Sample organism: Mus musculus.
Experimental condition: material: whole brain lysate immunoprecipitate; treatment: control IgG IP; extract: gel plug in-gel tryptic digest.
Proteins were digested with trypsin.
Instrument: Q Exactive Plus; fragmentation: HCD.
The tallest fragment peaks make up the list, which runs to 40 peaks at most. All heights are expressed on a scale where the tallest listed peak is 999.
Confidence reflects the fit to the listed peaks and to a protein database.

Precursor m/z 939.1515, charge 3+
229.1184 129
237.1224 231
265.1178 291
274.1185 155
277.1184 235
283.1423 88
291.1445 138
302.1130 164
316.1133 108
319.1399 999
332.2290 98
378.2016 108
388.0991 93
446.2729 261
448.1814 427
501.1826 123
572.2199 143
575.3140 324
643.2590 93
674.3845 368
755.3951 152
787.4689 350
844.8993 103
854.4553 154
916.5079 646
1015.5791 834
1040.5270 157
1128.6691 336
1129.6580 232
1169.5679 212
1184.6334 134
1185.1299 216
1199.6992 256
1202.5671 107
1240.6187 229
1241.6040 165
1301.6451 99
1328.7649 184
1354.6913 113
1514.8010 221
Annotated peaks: 332.2290 y3, 446.2729 y4, 575.3140 y5, 674.3845 y6, 787.4689 y7, 916.5079 y8, 1015.5791 y9, 1128.6691 y10, 1199.6992 y11, 1514.8010 y14, 1184.6334 y22(2+), 319.1399 b3, 448.1814 b4, 1202.5671 b11, 1301.6451 b12, 302.1130 b3-NH3, 291.1445 a3, 229.1184 int. EV, 277.1184 int. FE, 316.1133 int. GEE, 1185.1299 y22(2+) M+1
Proposed peptides:
#1 NGFEPASLKEEVGEEAIVELVENGKK (confidence 99%)
PTMs: none; Calculated monoisotopic mass: 2814.4287 Da; Precursor mass error: +1.4 ppm; Matched intensity: 68%; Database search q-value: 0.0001; Protein's organism: Mus musculus; Neutral mass: 2814.433 Da; Order not shown by the fragments: N1-F3, P5-E11, G13-E15, G24-K26